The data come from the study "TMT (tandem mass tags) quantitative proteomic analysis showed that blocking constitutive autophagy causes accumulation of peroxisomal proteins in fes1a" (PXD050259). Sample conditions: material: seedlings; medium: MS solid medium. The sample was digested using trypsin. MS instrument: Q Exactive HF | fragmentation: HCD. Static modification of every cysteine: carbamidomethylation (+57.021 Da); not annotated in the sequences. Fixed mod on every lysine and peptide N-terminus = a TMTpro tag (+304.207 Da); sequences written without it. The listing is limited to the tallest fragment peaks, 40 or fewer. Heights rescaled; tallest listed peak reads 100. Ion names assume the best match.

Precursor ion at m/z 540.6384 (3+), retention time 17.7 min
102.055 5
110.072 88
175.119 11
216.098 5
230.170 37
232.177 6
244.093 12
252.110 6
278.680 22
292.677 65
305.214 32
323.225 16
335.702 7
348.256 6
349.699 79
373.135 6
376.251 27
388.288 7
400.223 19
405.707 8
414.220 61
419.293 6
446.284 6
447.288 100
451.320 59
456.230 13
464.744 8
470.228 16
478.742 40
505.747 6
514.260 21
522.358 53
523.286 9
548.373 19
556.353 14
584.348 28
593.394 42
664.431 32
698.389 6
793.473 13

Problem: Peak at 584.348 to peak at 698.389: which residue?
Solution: The match is asparagine (N): gap 114.041, residue mass 114.043.

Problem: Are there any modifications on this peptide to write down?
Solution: None.

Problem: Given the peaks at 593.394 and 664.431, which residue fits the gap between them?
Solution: For a gap of 71.037, the match is alanine (A), with residue mass 71.037.

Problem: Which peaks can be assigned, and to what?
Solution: 102.055 = immonium E | 110.072 = immonium H | 216.098 = internal NE-CO | 244.093 = internal NE | 252.110 = internal HN | 292.677 = b3++ | 305.214 = tag ion | 348.256 = a1 | 349.699 = b4++ | 373.135 = internal NEE | 376.251 = b1 | 405.707 = b5-NH3++ | 414.220 = b5++ | 419.293 = a2 | 447.288 = b2 | 451.320 = y1 | 470.228 = b6-NH3++ | 478.742 = b6++ | 505.747 = b7-NH3++ | 514.260 = b7++ | 522.358 = y2 | 556.353 = a3 | 584.348 = b3 | 593.394 = y3 | 664.431 = y4 | 698.389 = b4 | 793.473 = y5

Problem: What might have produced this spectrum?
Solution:
1) AAHNEEAAAK | very high

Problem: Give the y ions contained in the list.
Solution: y1, y2, y3, y4 and y5.

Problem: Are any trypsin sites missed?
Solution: No missed cleavages.

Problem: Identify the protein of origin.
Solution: F28K20.9 protein (F28K20.9, Q9SA09), residues 55 to 64; the same sequence is also encoded elsewhere (other genes: 2).

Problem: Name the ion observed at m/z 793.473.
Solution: m/z: 793.473 | Ion: y5 | Description: the last 5 residues (EAAAK), charge 1+